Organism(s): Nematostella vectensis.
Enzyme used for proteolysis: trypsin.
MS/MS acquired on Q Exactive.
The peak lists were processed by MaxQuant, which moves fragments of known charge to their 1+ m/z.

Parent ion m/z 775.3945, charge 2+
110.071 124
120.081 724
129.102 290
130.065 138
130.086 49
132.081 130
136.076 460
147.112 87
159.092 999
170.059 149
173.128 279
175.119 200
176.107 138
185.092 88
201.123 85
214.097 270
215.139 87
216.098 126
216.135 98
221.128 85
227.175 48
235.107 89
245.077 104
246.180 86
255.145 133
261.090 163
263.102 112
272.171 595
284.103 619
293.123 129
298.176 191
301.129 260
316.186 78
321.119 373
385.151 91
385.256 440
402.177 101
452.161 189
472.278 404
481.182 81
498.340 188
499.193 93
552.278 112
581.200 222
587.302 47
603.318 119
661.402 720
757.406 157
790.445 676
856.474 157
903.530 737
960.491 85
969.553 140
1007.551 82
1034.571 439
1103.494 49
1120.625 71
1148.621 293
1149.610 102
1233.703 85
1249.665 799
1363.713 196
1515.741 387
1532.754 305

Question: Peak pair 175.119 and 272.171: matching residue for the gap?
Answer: A difference of 97.052 is observed; it matches proline (P), residue mass 97.053.

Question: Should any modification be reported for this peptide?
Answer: None.

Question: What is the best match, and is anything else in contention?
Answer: WNTNMLEYILPR
Confidence: confident, 99%

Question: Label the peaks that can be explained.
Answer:
136.076: imm(Y)
159.092: imm(W)
175.119: y1
216.098: int NT
227.175: int IL
255.145: y2-17
272.171: y2
284.103: b2-17
301.129: b2
385.151: b3-17
385.256: y3
402.177: b3
498.340: y4
499.193: b4-17
661.402: y5
790.445: y6
903.530: y7
1034.571: y8
1148.621: y9
1249.665: y10
1363.713: y11